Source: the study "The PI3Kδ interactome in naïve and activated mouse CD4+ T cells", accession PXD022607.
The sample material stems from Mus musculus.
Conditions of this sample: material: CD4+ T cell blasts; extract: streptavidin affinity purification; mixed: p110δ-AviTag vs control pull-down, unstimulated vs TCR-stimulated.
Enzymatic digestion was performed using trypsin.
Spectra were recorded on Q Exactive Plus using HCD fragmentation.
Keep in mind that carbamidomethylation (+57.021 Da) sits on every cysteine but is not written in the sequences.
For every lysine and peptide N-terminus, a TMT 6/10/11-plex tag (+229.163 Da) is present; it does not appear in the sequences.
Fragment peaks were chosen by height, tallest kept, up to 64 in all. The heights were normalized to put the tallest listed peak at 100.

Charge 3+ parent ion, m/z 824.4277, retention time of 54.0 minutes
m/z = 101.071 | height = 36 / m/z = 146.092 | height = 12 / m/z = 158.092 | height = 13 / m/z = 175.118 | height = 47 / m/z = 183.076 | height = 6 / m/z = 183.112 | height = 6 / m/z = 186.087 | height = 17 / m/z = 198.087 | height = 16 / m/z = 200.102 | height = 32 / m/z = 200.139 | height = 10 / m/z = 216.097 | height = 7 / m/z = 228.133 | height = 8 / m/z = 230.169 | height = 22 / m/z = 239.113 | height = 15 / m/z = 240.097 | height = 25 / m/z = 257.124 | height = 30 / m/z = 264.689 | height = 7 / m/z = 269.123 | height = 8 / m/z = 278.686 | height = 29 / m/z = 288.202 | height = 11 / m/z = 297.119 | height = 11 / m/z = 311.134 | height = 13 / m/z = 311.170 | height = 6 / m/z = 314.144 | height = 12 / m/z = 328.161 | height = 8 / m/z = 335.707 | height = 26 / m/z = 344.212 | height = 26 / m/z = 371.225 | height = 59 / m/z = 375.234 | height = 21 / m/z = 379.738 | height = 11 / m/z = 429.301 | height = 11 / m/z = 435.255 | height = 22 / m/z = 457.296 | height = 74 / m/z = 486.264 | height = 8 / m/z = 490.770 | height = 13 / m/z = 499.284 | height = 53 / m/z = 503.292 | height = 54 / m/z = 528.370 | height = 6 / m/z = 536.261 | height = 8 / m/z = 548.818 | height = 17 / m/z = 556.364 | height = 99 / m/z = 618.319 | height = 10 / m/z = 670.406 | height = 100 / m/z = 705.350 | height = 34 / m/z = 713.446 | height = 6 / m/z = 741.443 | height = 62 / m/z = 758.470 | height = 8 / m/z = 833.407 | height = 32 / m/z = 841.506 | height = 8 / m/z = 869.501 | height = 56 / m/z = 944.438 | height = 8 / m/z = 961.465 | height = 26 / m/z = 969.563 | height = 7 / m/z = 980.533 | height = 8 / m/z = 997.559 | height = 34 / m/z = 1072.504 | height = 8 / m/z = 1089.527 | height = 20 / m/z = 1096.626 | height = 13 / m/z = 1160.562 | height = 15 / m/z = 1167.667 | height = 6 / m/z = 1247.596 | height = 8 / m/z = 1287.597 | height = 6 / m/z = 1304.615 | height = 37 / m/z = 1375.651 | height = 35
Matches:
1. NLVNAQQVAGSAQQQSDQSIR | 0.99
PTMs: only the fixed ones | Calculated mass: 2470.2727 Da | Precursor error: -4.6 ppm | Share of listed intensity explained: 76% | Protein's organism: Mus musculus | Precursor neutral mass: 2470.261 Da | Order not fixed by the main ion series: none
Annotation:
m/z = 101.071 | height = 36 | assignment = imm. Q / m/z = 146.092 | height = 12 | assignment = unassigned / m/z = 158.092 | height = 13 | assignment = y1-NH3+ / m/z = 175.118 | height = 47 | assignment = y1+ / m/z = 183.076 | height = 6 | assignment = unassigned / m/z = 183.112 | height = 6 | assignment = unassigned / m/z = 186.087 | height = 17 | assignment = int NA / m/z = 198.087 | height = 16 | assignment = int QS-H2O / m/z = 200.102 | height = 32 | assignment = int AQ / m/z = 200.139 | height = 10 | assignment = int QV-CO / m/z = 216.097 | height = 7 | assignment = int QS / m/z = 228.133 | height = 8 | assignment = int QV / m/z = 230.169 | height = 22 | assignment = cleaved tag / m/z = 239.113 | height = 15 | assignment = unassigned / m/z = 240.097 | height = 25 | assignment = unassigned / m/z = 257.124 | height = 30 | assignment = int QQ / m/z = 264.689 | height = 7 | assignment = unassigned / m/z = 269.123 | height = 8 | assignment = unassigned / m/z = 278.686 | height = 29 | assignment = unassigned / m/z = 288.202 | height = 11 | assignment = y2+ / m/z = 297.119 | height = 11 | assignment = unassigned / m/z = 311.134 | height = 13 | assignment = unassigned / m/z = 311.170 | height = 6 | assignment = unassigned / m/z = 314.144 | height = 12 | assignment = int NAQ / m/z = 328.161 | height = 8 | assignment = int AQQ / m/z = 335.707 | height = 26 | assignment = unassigned / m/z = 344.212 | height = 26 | assignment = b1+ / m/z = 371.225 | height = 59 | assignment = unassigned / m/z = 375.234 | height = 21 | assignment = y3+ / m/z = 379.738 | height = 11 | assignment = unassigned / m/z = 429.301 | height = 11 | assignment = a2+ / m/z = 435.255 | height = 22 | assignment = unassigned / m/z = 457.296 | height = 74 | assignment = b2+ / m/z = 486.264 | height = 8 | assignment = y4-NH3+ / m/z = 490.770 | height = 13 | assignment = unassigned / m/z = 499.284 | height = 53 | assignment = unassigned / m/z = 503.292 | height = 54 | assignment = y4+ / m/z = 528.370 | height = 6 | assignment = a3+ / m/z = 536.261 | height = 8 | assignment = y9-H2O++ / m/z = 548.818 | height = 17 | assignment = unassigned / m/z = 556.364 | height = 99 | assignment = b3+ / m/z = 618.319 | height = 10 | assignment = y5+ / m/z = 670.406 | height = 100 | assignment = b4+ / m/z = 705.350 | height = 34 | assignment = y6+ / m/z = 713.446 | height = 6 | assignment = a5+ / m/z = 741.443 | height = 62 | assignment = b5+ / m/z = 758.470 | height = 8 | assignment = unassigned / m/z = 833.407 | height = 32 | assignment = y7+ / m/z = 841.506 | height = 8 | assignment = a6+ / m/z = 869.501 | height = 56 | assignment = b6+ / m/z = 944.438 | height = 8 | assignment = y8-NH3+ / m/z = 961.465 | height = 26 | assignment = y8+ / m/z = 969.563 | height = 7 | assignment = a7+ / m/z = 980.533 | height = 8 | assignment = b7-NH3+ / m/z = 997.559 | height = 34 | assignment = b7+ / m/z = 1072.504 | height = 8 | assignment = y9-NH3+ / m/z = 1089.527 | height = 20 | assignment = y9+ / m/z = 1096.626 | height = 13 | assignment = b8+ / m/z = 1160.562 | height = 15 | assignment = y10+ / m/z = 1167.667 | height = 6 | assignment = b9+ / m/z = 1247.596 | height = 8 | assignment = y11+ / m/z = 1287.597 | height = 6 | assignment = y12-NH3+ / m/z = 1304.615 | height = 37 | assignment = y12+ / m/z = 1375.651 | height = 35 | assignment = y13+